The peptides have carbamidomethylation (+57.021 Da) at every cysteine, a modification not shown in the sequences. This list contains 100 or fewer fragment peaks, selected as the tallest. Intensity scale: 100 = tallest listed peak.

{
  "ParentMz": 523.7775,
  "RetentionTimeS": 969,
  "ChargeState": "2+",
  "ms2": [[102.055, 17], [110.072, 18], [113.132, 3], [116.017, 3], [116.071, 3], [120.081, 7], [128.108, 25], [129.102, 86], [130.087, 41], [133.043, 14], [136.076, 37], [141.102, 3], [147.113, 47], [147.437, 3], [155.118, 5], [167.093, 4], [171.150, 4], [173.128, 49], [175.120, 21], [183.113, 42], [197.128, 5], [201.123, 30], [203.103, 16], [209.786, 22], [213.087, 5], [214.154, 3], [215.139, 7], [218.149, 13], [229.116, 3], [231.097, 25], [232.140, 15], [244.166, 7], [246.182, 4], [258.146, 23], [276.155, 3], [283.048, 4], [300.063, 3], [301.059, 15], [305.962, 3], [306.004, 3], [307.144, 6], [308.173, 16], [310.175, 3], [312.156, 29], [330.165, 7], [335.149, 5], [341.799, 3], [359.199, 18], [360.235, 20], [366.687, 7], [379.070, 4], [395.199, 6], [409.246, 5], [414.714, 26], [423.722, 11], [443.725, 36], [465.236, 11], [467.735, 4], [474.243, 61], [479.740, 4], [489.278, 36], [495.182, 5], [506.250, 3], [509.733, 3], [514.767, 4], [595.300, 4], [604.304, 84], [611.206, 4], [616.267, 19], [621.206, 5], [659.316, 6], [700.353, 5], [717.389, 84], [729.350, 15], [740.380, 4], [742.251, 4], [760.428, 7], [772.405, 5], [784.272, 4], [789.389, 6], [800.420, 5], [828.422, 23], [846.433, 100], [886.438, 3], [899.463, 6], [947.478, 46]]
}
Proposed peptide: VTEIDEKGR
Estimated confidence: 99%
PTMs: none
Elemental formula: C43H75N13O17
Precursor mass error: +0.1 ppm
Share of listed intensity explained: 57%
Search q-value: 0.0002
Protein: Polyribonucleotide nucleotidyltransferase (pnp, Q18BI4)
Taxon: Clostridioides difficile
Neutral mass: 1045.540 Da
Stretches of unproven order: none
Annotation: imm(E) at 102.055, a2 at 173.128, y1 at 175.120, b2-H2O at 183.113, b2 at 201.123, int(TE-CO) at 203.103, int(TE-H2O) at 213.087, int(ID) at 229.116, int(TE) at 231.097, y2 at 232.140, int(EK) at 258.146, b3-H2O at 312.156, b3 at 330.165, y6++ at 359.199, y3 at 360.235, y7-H2O++ at 414.714, y7++ at 423.722, y8-H2O++ at 465.236, y8++ at 474.243, y4 at 489.278, y5 at 604.304, y6 at 717.389, y7-H2O at 828.422, y7 at 846.433, y8 at 947.478

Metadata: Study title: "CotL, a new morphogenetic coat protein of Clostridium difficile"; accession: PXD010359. The sample material stems from Clostridioides difficile 630. The sample: strain: 630; material: spores; extract: total spore proteins, urea 8 M. Protease used: trypsin. For these measurements the instrument was Q Exactive HF and fragmentation was done by HCD.